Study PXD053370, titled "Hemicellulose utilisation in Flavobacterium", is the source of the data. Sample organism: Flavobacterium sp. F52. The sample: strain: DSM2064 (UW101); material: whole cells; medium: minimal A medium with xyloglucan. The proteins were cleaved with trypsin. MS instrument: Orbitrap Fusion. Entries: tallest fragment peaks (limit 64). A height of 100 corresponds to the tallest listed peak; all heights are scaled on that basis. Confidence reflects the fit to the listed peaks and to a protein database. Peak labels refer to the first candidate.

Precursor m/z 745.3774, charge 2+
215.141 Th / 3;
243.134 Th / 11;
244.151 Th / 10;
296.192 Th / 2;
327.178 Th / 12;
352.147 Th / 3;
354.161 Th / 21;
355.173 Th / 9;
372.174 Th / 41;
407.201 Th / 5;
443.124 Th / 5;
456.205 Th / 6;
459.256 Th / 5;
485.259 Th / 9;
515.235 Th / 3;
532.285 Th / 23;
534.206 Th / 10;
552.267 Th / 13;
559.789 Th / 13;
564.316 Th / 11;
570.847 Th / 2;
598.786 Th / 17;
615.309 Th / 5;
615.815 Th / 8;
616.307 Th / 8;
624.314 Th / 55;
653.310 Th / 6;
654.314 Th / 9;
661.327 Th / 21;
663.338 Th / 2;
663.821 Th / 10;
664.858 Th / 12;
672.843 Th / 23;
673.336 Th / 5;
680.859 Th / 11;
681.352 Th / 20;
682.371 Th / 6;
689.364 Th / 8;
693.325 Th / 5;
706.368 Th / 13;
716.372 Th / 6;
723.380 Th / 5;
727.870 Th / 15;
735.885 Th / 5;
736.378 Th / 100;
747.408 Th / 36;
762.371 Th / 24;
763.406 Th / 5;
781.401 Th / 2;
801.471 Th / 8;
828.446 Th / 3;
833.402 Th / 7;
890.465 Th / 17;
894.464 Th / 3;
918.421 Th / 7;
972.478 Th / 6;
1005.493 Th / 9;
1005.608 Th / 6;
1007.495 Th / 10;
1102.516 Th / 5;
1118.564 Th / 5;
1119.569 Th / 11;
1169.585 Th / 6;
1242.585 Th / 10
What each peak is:
532.285 → y4
661.327 → y5
762.371 → y6
890.465 → y7
1005.493 → y8
1118.564 → y9
559.789 → y9²⁺
624.314 → y10²⁺
680.859 → y11²⁺
243.134 → b2
372.174 → b3
485.259 → b4
598.786 → b10²⁺
615.309 → y10-H2O²⁺
354.161 → b3-H2O
663.821 → b11-NH3²⁺
215.141 → a2
736.378 → p-H2O²⁺
615.815 → y10-H2O²⁺ iso1
Plausible peptides:
1. EIEIDKTETHFK | 0.99
Elemental formula: C66H104N16O23 | Calculated monoisotopic mass: 1488.7460 Da | Error: -3.9 ppm | Bonds covered: 9 of 11 | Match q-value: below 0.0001 | Order not fixed by the main ion series: T9-H10, F11-K12